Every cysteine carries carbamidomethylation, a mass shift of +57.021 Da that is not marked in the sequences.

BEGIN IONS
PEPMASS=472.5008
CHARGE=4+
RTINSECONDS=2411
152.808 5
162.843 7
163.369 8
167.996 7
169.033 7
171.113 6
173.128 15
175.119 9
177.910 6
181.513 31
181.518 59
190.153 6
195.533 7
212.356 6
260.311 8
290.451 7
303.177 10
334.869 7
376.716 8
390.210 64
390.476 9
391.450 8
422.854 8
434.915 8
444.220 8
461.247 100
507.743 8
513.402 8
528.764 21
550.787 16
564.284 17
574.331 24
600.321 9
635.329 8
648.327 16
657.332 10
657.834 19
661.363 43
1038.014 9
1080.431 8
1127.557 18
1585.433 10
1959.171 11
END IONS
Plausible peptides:
* LGAEKEELEGAVSLASQR	99%
Monoisotopic mass: 1885.9745 Da; Explained intensity: 51%; Cleavages seen: 9 of 17; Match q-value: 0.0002; Source protein: Coiled-coil flagellar protein (MBO2, Q8S4W6); Protein positions: 807-824; Residues the ladder does not order: L1-G2, A3-G10
Assignments: 171.113 [b2], 175.119 [y1], 303.177 [y2], 390.210 [y3], 444.220 [y4-NH3], 461.247 [y4], 528.764 [b10²⁺], 564.284 [b11²⁺], 574.331 [y5], 648.327 [b13-H2O²⁺], 657.332 [b13²⁺], 661.363 [y6], 1127.557 [b11]

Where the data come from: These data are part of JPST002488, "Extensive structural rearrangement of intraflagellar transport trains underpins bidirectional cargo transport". The sample was obtained from Chlamydomonas reinhardtii. Sample details: strain: CC-4422 (dhc1b-3, mt+); genotype: dhc1b-3 temperature-sensitive dynein-2 heavy chain mutant; material: cilia; treatment: 34 °C for 10 hours, in situ DSSO cross-linking; medium: Tris-acetate-phosphate (TAP); extract: DSSO cross-linked peptides, size exclusion chromatography fraction; fraction: SEC C4. Digestion protease: trypsin. Measurements were performed with Orbitrap Eclipse as the instrument.